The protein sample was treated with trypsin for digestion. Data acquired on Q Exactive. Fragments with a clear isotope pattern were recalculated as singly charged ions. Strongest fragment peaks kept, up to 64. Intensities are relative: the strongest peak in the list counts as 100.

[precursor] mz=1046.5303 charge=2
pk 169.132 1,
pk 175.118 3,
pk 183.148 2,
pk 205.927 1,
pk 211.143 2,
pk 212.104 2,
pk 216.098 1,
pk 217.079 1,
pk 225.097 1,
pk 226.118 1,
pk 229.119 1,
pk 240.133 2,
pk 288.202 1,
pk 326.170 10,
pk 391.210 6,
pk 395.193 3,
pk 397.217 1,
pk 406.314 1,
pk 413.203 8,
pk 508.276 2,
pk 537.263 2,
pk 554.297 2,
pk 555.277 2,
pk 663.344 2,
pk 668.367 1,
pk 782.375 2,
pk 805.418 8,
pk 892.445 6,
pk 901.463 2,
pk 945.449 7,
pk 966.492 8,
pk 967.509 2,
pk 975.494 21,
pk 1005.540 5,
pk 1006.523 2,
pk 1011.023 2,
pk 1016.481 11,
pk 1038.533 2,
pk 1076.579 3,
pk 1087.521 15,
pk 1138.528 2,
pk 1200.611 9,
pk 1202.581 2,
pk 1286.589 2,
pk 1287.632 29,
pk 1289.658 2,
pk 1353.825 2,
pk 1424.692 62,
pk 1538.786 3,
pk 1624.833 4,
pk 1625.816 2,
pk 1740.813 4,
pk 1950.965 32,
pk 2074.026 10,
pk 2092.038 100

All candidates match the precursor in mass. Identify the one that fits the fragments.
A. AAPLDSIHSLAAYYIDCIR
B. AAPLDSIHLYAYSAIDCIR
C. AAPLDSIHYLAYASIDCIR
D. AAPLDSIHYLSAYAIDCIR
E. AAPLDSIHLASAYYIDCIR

A.

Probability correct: 99%
Ion assignments: 175.12 [y1 +R]; 288.20 [y2 +I]; 391.21 [y3 +C]; 782.38 [y6 +YID]; 945.45 [y7 +Y]; 1016.48 [y8 +A]; 1087.52 [y9 +A]; 1200.61 [y10 +L]; 1287.63 [y11 +S]; 1424.69 [y12 +H]; 1624.83 [y14 +SI]; 975.49 [y17(2+) +PLD]; 1011.02 [y18(2+) +A]; 240.13 [b3 +AAP]; 555.28 [b6 +LDS]; 668.37 [b7 +I]; 805.42 [b8 +H]; 892.45 [b9 +S]; 1005.54 [b10 +L]; 1076.58 [b11 +A]; 966.49 [y17-H2O(2+)]; 537.26 [b6-H2O]; 2092.04 [precursor]; 183.15 [int(PL-CO)]; 211.14 [int(PL)]; 225.10 [int(HS)]; 229.12 [int(LD)]; 326.17 [int(PLD)]; 413.20 [int(PLDS)]; 663.34 [int(PLDSIH)]